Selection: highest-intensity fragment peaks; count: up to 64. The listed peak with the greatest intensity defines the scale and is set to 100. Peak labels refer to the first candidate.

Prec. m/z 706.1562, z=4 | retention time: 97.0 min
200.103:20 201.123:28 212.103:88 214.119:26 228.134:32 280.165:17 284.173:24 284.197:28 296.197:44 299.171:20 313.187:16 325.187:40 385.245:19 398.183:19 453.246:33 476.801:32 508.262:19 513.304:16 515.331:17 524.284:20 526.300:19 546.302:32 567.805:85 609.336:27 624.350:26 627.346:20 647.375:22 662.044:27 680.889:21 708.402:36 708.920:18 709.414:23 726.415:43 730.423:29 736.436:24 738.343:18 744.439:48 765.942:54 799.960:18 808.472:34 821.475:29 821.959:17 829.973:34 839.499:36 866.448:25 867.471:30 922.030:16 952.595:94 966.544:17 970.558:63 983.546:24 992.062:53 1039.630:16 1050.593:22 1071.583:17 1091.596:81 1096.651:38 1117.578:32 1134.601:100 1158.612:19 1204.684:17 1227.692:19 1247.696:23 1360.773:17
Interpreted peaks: 200.103 [int. AQ] | 201.123 [b(2)] | 212.103 [int. PN] | 214.119 [int. GGV] | 228.134 [int. NI] | 284.173 [y(2)] | 284.197 [int. AVL] | 296.197 [b(3)-H2O] | 299.171 [int. QAV] | 313.187 [int. IAQ] | 325.187 [int. LPN] | 385.245 [b(4)] | 453.246 [int. PNIQ] | 508.262 [y(4)] | 513.304 [b(5)] | 524.284 [int. PNIQA] | 567.805 [y(9)(2+)] | 609.336 [b(7)-H2O] | 624.350 [y(10)(2+)] | 627.346 [b(7)] | 680.889 [y(11)(2+)] | 708.402 [b(8)-H2O] | 726.415 [b(8)] | 730.423 [y(12)(2+)] | 765.942 [y(13)(2+)] | 829.973 [y(14)(2+)] | 839.499 [b(9)] | 866.448 [y(7)] | 983.546 [y(17)-NH3(2+)] | 992.062 [y(17)(2+)] | 1050.593 [b(11)] | 1117.578 [y(9)-NH3] | 1134.601 [y(9)] | 1247.696 [y(10)] | 1360.773 [y(11)]
Putative peptide: VTIAQGGVLPNIQAVLLPK(carb)KTESHHK [85%]
PTMs: carbamylation on K19
Elemental formula: C126H213N37O36
Theoretical neutral mass: 2820.5974 Da
Mass error: -0.6 ppm
Backbone bonds with an ion: 16 of 25
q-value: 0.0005
Order not shown by the fragments: V1-T2, I3-A4, P10-N11, P18-K19, K20-E22, S23-H24, H25-K26

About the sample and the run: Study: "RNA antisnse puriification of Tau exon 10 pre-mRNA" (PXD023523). Derived from Homo sapiens. Experimental condition: strain: SH-SY5Y; material: cells; genotype: stably expressing Tau minigene; treatment: GAPDH mRNA probe pull-down (control); extract: RNA antisense purification after UV crosslinking. For digestion, trypsin was used. Setup: Q Exactive HF, HCD.